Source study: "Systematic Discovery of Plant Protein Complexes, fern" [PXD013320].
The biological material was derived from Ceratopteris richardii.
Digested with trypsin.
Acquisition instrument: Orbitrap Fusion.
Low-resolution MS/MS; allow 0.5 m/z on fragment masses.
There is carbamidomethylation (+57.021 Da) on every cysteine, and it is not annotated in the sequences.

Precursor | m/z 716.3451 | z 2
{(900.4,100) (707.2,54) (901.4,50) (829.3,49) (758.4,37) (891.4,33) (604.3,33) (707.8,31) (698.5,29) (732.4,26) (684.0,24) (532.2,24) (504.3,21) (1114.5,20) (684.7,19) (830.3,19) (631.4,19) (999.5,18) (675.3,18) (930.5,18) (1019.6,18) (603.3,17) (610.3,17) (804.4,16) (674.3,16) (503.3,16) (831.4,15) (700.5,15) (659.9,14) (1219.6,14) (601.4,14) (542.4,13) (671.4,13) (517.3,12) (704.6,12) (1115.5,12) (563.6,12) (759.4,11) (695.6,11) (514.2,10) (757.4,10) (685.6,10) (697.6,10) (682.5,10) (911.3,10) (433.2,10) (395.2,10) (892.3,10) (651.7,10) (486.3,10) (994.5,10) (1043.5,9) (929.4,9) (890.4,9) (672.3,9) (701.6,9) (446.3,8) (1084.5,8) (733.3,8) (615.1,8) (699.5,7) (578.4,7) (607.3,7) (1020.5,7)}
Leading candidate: IGM[Oxidation]DVAASEFFTK, probability 99%
Monoisotopic mass: 1430.6752 Da; Mass error: +0.3 ppm; Matched intensity: 48%; Cleavages seen: 10 of 12; Protein: phosphopyruvate hydratase (KP509_08G051400, A0A8T2UCE3); Observed mass: 1430.676 Da
What each peak is:
900.4	y8
707.2	parent-H2O^2+
901.4	y8 13C
829.3	y7
758.4	y6
532.2	b5
504.3	a5
1114.5	y10
830.3	y7 13C
631.4	y11^2+
999.5	y9
603.3	b6
674.3	b7
659.9	y12^2+
542.4	y4
671.4	y5
1115.5	y10 13C
759.4	y6 13C
514.2	b5-H2O
433.2	b4
395.2	y3
890.4	b9